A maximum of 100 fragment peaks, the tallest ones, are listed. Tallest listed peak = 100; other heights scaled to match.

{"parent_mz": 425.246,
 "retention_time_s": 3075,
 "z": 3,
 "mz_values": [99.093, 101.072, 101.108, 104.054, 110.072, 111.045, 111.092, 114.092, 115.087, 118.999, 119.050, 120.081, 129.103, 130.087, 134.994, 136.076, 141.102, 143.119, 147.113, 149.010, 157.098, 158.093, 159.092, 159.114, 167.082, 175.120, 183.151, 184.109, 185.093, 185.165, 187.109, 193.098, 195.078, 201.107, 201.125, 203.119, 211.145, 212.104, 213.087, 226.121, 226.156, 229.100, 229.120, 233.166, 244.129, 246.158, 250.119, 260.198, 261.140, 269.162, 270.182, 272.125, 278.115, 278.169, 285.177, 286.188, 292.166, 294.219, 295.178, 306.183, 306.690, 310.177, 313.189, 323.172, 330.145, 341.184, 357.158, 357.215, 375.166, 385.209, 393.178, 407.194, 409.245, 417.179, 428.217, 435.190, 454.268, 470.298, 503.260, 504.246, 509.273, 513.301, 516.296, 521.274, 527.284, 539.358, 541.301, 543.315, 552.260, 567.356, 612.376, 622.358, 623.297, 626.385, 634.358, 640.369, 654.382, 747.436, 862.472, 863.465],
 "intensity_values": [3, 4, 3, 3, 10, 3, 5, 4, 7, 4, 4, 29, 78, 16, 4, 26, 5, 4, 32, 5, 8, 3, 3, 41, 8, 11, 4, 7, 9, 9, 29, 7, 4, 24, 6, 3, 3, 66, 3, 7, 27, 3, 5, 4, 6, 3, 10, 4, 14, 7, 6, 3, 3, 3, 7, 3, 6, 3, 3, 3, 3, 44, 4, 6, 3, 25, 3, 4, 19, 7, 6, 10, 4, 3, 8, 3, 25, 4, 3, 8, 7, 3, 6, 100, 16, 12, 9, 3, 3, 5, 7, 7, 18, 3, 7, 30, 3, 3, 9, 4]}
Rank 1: VSPKDIIPNYK
Est. probability: 99%
Not ruled out: none
Chemical formula: C59H96N14O17
Backbone bonds with an ion: 7 of 10
Species: Kuenenia stuttgartiensis
Measured neutral mass: 1272.716 Da
Order not shown by the fragments: V1-S2, P3-K4, P8-N9
Labelled peaks: 101.108 -> immonium K, 129.103 -> y1-H2O, 130.087 -> y1-NH3, 136.076 -> immonium Y, 147.113 -> y1, 159.114 -> a2, 187.109 -> b2, 261.140 -> y4 2+, 292.166 -> y2-H2O, 295.178 -> SPK-H2O internal, 310.177 -> y2, 313.189 -> SPK internal, 341.184 -> PKD internal, 357.215 -> KDI internal, 375.166 -> PNY internal, 407.194 -> y3-NH3, 428.217 -> SPKD internal, 454.268 -> PKDI internal, 470.298 -> KDII internal, 503.260 -> y4-H2O, 504.246 -> y4-NH3, 509.273 -> b5-H2O, 521.274 -> y4, 527.284 -> b5, 567.356 -> PKDII internal, 612.376 -> a6, 622.358 -> b6-H2O, 634.358 -> y5, 640.369 -> b6, 747.436 -> y6, 862.472 -> y7

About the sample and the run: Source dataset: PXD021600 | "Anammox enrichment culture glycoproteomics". Species listed for the study: Candidatus Kuenenia stuttgartensis and Candidatus Brocadia sapporoensis. Experimental condition: material: enrichment culture biomass. Proteolytic enzyme: trypsin. Run on Q Exactive, fragmented with HCD.